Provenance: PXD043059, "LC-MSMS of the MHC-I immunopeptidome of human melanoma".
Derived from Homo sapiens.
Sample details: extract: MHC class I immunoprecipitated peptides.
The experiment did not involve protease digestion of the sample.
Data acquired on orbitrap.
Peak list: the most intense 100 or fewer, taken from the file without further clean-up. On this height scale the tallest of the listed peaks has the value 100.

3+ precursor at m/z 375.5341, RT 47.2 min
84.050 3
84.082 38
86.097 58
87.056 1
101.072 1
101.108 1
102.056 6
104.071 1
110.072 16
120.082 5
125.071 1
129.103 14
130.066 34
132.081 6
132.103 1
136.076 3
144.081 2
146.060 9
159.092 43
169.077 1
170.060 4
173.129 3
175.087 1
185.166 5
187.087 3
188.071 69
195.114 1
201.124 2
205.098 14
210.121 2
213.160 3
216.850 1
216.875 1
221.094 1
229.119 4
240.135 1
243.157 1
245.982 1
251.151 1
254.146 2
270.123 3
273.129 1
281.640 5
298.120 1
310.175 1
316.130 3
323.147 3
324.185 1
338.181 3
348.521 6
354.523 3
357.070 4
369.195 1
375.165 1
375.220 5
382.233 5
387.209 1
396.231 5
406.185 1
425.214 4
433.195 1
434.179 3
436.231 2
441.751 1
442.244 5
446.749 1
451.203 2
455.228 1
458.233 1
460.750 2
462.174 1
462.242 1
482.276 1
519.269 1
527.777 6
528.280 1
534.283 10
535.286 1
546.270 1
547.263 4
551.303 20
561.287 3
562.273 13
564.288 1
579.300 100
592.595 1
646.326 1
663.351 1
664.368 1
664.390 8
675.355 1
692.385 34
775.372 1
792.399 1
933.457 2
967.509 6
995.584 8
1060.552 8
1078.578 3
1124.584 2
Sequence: KQNAHIVEW
Estimated probability: 0.99
Alternatives: none in contention
Modified residues: none
Monoisotopic mass: 1123.5774 Da
Error: +2.7 ppm
Intensity explained: 61%
Backbone bonds with an ion: 5 of 8
Protein match: p21-activated protein kinase-interacting protein 1 (PAK1IP1, Q9NWT1)
Location: 164-172
Organism: Homo sapiens
Peaks accounted for: 84.082 = immonium K-NH3; 86.097 = immonium L/I; 87.056 = immonium N; 101.072 = immonium Q; 101.108 = a(1)+; 102.056 = immonium E; 110.072 = immonium H; 159.092 = immonium W; 185.166 = int(IV-CO); 187.087 = y(1)-H2O+; 201.124 = int(VE-CO); 205.098 = y(1)+; 213.160 = int(IV); 229.119 = int(VE); 240.135 = b(2)-NH3+; 251.151 = int(HI); 281.640 = b(5)-NH3++; 316.130 = y(2)-H2O+; 323.147 = int(NAH); 338.181 = b(6)-NH3++; 396.231 = b(7)++; 425.214 = b(4)-NH3+; 436.231 = int(NAHI); 442.244 = b(4)+; 451.203 = int(QNAH); 460.750 = b(8)++; 528.280 = y(4)-H2O+; 551.303 = a(5)+; 561.287 = b(5)-H2O+; 562.273 = b(5)-NH3+; 579.300 = b(5)+; 664.390 = a(6)+; 675.355 = b(6)-NH3+; 692.385 = b(6)+; 1124.584 = prec+